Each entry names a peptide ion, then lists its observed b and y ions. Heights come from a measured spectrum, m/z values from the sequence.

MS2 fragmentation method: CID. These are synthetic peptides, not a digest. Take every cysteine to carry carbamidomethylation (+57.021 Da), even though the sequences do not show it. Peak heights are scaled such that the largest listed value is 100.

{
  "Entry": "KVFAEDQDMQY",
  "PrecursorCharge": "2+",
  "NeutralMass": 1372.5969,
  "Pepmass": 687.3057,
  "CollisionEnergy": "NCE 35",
  "peak_mz": [228.171, 310.140, 375.239, 441.180, 446.276, 467.219, 532.740, 556.207, 575.319, 596.769, 690.346, 799.293, 818.404, 928.335, 933.431, 999.372, 1064.472, 1146.441, 1192.530],
  "rel_int": [2, 15, 14, 5, 12, 4, 21, 4, 39, 100, 2, 15, 19, 5, 24, 11, 62, 6, 21],
  "assignment": ["b2", "y2", "b3", "y3", "b4", "b8++", "b9++", "y4", "b5", "b10++", "b6", "y6", "b7", "y7", "b8", "y8", "b9", "y9", "b10"]
}

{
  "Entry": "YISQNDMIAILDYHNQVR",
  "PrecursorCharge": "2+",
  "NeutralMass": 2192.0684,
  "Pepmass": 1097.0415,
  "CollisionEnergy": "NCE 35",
  "peak_mz": [402.246, 516.289, 579.307, 606.288, 653.348, 671.367, 721.315, 736.888, 794.401, 816.411, 839.401, 851.422, 852.356, 896.422, 915.452, 931.438, 958.968, 960.451, 965.440, 1009.986, 1015.510, 1036.477, 1044.522, 1149.561, 1157.606, 1228.643, 1262.645, 1341.727, 1377.672, 1472.768, 1540.735, 1587.795, 1677.794, 1701.838, 1791.837, 1919.896],
  "rel_int": [4, 12, 1, 5, 20, 6, 9, 3, 3, 71, 4, 7, 9, 3, 4, 62, 46, 6, 17, 5, 14, 13, 100, 12, 42, 76, 7, 17, 11, 22, 1, 4, 9, 5, 3, 1],
  "assignment": ["y3", "y4", "y9++", "b5", "y5", "y11++", "b6", "y12++", "y13++", "y6", "b14++", "y14++", "b7", "b15++", "y15++", "y7", "y16++", "b16++", "b8", "b17++", "y17++", "b9", "y8", "b10", "y9", "y10", "b11", "y11", "b12", "y12", "b13", "y13", "b14", "y14", "b15", "b16"]
}

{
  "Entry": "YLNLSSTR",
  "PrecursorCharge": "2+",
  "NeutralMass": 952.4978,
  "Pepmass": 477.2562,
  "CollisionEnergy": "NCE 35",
  "peak_mz": [175.119, 276.167, 277.155, 363.199, 391.198, 395.725, 450.231, 504.282, 563.315, 591.314, 677.358, 678.346, 790.442],
  "rel_int": [1, 3, 28, 12, 23, 1, 42, 14, 21, 5, 100, 29, 4],
  "assignment": ["y1", "y2", "b2", "y3", "b3", "y7++", "y4", "b4", "y5", "b5", "y6", "b6", "y7"]
}

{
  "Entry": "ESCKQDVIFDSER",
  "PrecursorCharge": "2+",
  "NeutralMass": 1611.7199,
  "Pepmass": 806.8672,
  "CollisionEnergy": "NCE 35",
  "peak_mz": [374.650, 391.194, 506.221, 618.815, 633.266, 653.289, 698.830, 719.811, 742.346, 748.293, 766.373, 847.361, 865.441, 960.445, 980.468, 1107.514, 1108.527, 1222.541, 1236.622, 1438.615],
  "rel_int": [5, 45, 25, 25, 10, 65, 15, 10, 100, 20, 70, 15, 45, 10, 65, 10, 70, 25, 15, 10],
  "assignment": ["b6++", "y3", "y4", "y10++", "b5", "y5", "y11++", "b12++", "y12++", "b6", "y6", "b7", "y7", "b8", "y8", "b9", "y9", "b10", "y10", "b12"]
}

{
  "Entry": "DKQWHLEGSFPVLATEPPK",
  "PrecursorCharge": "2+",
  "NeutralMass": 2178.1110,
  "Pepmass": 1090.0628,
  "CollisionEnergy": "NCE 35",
  "peak_mz": [341.218, 372.188, 470.261, 541.257, 558.267, 571.309, 593.329, 614.791, 642.346, 663.317, 695.326, 712.852, 742.903, 755.430, 769.394, 804.912, 808.410, 811.433, 854.498, 855.436, 904.473, 919.957, 937.453, 951.551, 968.484, 994.474, 1017.010, 1032.549, 1081.506, 1098.619, 1185.651, 1228.575, 1242.673, 1325.627, 1371.715, 1424.696, 1484.800, 1537.780, 1608.817, 1621.858, 1709.865, 1807.938, 1838.907],
  "rel_int": [36, 2, 5, 3, 7, 8, 2, 1, 13, 1, 30, 2, 2, 14, 3, 3, 41, 10, 5, 3, 19, 14, 57, 57, 17, 14, 5, 100, 11, 16, 20, 38, 83, 2, 75, 13, 54, 16, 14, 39, 6, 10, 75],
  "assignment": ["y3", "b3", "y4", "b9++", "b4", "y5", "y11++", "b10++", "y6", "b11++", "b5", "b12++", "y14++", "y7", "b13++", "b14++", "b6", "y15++", "y8", "b15++", "y16++", "b16++", "b7", "y9", "b17++", "b8", "b18++", "y18++", "b9", "y10", "y11", "b10", "y12", "b11", "y13", "b12", "y14", "b13", "b14", "y15", "b15", "y16", "b16"]
}

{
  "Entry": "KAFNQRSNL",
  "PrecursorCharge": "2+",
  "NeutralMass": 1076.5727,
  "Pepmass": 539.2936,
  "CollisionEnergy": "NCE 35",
  "peak_mz": [200.139, 231.129, 246.145, 347.208, 373.209, 416.725, 439.728, 461.251, 473.746, 489.278, 589.309, 617.337, 731.379, 745.410, 832.442, 878.448, 949.485],
  "rel_int": [8, 4, 4, 6, 4, 6, 6, 6, 33, 12, 2, 17, 40, 6, 2, 81, 100],
  "assignment": ["b2", "b4++", "y2", "b3", "b6++", "b7++", "y7++", "b4", "b8++", "y4", "b5", "y5", "y6", "b6", "b7", "y7", "y8"]
}

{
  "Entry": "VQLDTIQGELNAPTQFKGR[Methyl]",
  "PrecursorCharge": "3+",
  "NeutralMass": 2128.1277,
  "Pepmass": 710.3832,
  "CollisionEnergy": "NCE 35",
  "peak_mz": [228.134, 341.218, 424.243, 573.325, 637.846, 666.357, 670.377, 730.386, 786.928, 798.436, 837.452, 847.478, 894.966, 942.497, 951.508, 1015.537],
  "rel_int": [4, 2, 2, 1, 1, 11, 2, 10, 7, 1, 9, 1, 16, 7, 100, 1],
  "assignment": ["b2", "b3", "y7++", "y10++", "y11++", "y12++", "b6", "y13++", "y14++", "b7", "y15++", "y7", "y16++", "b17++", "y17++", "y18++"]
}

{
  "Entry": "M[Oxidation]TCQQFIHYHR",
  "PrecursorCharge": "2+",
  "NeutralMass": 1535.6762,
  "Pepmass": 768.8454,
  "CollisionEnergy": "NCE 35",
  "peak_mz": [312.178, 363.196, 409.121, 436.730, 475.241, 531.728, 537.180, 612.300, 613.260, 644.804, 665.238, 681.790, 695.328, 725.384, 812.307, 872.453, 925.391, 1000.511, 1062.450, 1225.513, 1362.572],
  "rel_int": [27, 2, 15, 7, 34, 2, 5, 100, 54, 22, 10, 7, 5, 90, 7, 15, 12, 10, 32, 22, 20],
  "assignment": ["y2", "y5++", "b3", "y6++", "y3", "b8++", "b4", "y4", "b9++", "y9++", "b5", "b10++", "y10++", "y5", "b6", "y6", "b7", "y7", "b8", "b9", "b10"]
}

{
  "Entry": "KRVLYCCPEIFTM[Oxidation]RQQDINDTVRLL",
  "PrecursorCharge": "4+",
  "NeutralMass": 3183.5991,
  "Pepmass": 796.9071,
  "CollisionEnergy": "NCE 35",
  "peak_mz": [249.182, 285.203, 330.713, 384.272, 401.287, 410.729, 415.740, 472.282, 490.744, 490.939, 497.356, 500.355, 523.263, 529.796, 539.270, 539.951, 572.275, 601.403, 603.792, 622.656, 624.309, 657.854, 660.419, 666.995, 703.365, 709.681, 716.430, 733.868, 735.905, 748.024, 784.392, 789.059, 809.422, 820.450, 823.733, 830.473, 842.403, 857.909, 859.946, 862.075, 895.758, 896.757, 928.780, 933.481, 934.452, 935.960, 943.557, 967.475, 980.480, 990.023, 999.989, 1018.509, 1019.509, 1054.544, 1058.584, 1064.018, 1077.533, 1103.070, 1121.532, 1178.074, 1183.086, 1186.643, 1206.576, 1263.101, 1314.701, 1319.660],
  "rel_int": [1, 2, 1, 2, 4, 4, 1, 1, 13, 9, 6, 7, 2, 2, 4, 2, 1, 24, 24, 3, 4, 9, 60, 6, 6, 12, 18, 16, 64, 27, 7, 2, 10, 6, 8, 33, 5, 3, 37, 18, 7, 5, 3, 100, 39, 7, 18, 5, 16, 56, 7, 7, 10, 14, 9, 7, 2, 88, 17, 8, 4, 2, 5, 3, 1, 2],
  "assignment": ["b4++", "b2", "b5++", "b3", "y3", "b6++", "y7++", "y8++", "b7++", "y12+++", "b4", "y4", "b12+++", "y9++", "b8++", "y13+++", "b13+++", "y5", "b9++", "y15+++", "b14+++", "y11++", "b5", "b15+++", "y17+++", "b16+++", "y6", "b11++", "y12++", "b17+++", "b12++", "y19+++", "y13++", "b6", "b19+++", "y7", "y20+++", "b13++", "y14++", "b20+++", "b21+++", "y21+++", "b22+++", "y15++", "y22+++", "b14++", "y8", "y23+++", "b7", "y16++", "b15++", "b24+++", "y24+++", "y17++", "y9", "b16++", "b8", "y18++", "b17++", "b18++", "y19++", "y10", "b9", "y20++", "y11", "b10"]
}

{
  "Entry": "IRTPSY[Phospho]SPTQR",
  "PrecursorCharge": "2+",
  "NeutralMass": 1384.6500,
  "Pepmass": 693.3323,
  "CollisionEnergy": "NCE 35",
  "peak_mz": [270.192, 303.178, 371.240, 404.225, 501.278, 508.216, 555.325, 558.740, 588.310, 606.276, 636.790, 798.355, 831.340, 885.387, 918.372, 982.439, 1015.424, 1083.487, 1116.472, 1211.546],
  "rel_int": [22, 10, 29, 2, 20, 3, 5, 4, 15, 2, 7, 8, 4, 11, 5, 2, 100, 8, 49, 13],
  "assignment": ["b2", "y2", "b3", "y3", "y4", "y8++", "b5", "y9++", "y5", "b10++", "y10++", "b6", "y6", "b7", "y7", "b8", "y8", "b9", "y9", "b10"]
}

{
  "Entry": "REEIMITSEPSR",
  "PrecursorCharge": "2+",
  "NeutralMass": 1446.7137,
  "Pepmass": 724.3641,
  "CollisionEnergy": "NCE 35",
  "peak_mz": [286.151, 359.204, 386.705, 415.194, 488.246, 528.278, 545.266, 575.278, 593.792, 659.318, 676.326, 772.402, 789.410, 873.450, 920.451, 960.482, 1033.535, 1089.525, 1162.577, 1273.609, 1291.620],
  "rel_int": [4, 56, 5, 15, 3, 4, 3, 5, 3, 14, 11, 11, 7, 5, 12, 8, 30, 100, 12, 14, 18],
  "assignment": ["b2", "y3", "b6++", "b3", "y4", "b4", "b9++", "y5", "b10++", "b5", "y6", "b6", "y7", "b7", "y8", "b8", "y9", "b9", "y10", "b11", "y11"]
}

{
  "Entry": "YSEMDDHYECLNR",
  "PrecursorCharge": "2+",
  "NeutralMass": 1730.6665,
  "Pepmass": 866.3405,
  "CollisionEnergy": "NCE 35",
  "peak_mz": [251.103, 289.162, 380.145, 402.246, 427.695, 496.224, 511.186, 553.738, 562.277, 611.251, 626.213, 676.772, 691.319, 741.240, 779.285, 784.809, 854.383, 878.299, 991.441, 1041.362, 1106.468, 1170.404, 1221.495, 1330.435, 1352.536, 1443.519, 1481.578, 1557.562, 1568.610],
  "rel_int": [1, 7, 8, 9, 1, 10, 3, 14, 63, 13, 8, 67, 75, 56, 1, 57, 91, 25, 100, 37, 68, 38, 53, 9, 21, 12, 6, 11, 1],
  "assignment": ["b2", "y2", "b3", "y3", "y6++", "y7++", "b4", "y8++", "y4", "y9++", "b5", "y10++", "y5", "b6", "b12++", "y12++", "y6", "b7", "y7", "b8", "y8", "b9", "y9", "b10", "y10", "b11", "y11", "b12", "y12"]
}

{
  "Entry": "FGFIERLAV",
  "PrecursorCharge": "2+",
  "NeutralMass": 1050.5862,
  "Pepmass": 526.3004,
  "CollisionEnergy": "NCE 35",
  "peak_mz": [189.123, 205.097, 302.207, 352.166, 375.700, 424.255, 432.242, 452.766, 458.309, 465.250, 467.761, 587.351, 594.292, 700.435, 750.393, 847.504, 863.477, 904.525, 934.515],
  "rel_int": [4, 7, 1, 21, 4, 19, 8, 2, 19, 11, 100, 57, 4, 45, 11, 15, 20, 8, 20],
  "assignment": ["y2", "b2", "y3", "b3", "b6++", "y7++", "b7++", "y8++", "y4", "b4", "b8++", "y5", "b5", "y6", "b6", "y7", "b7", "y8", "b8"]
}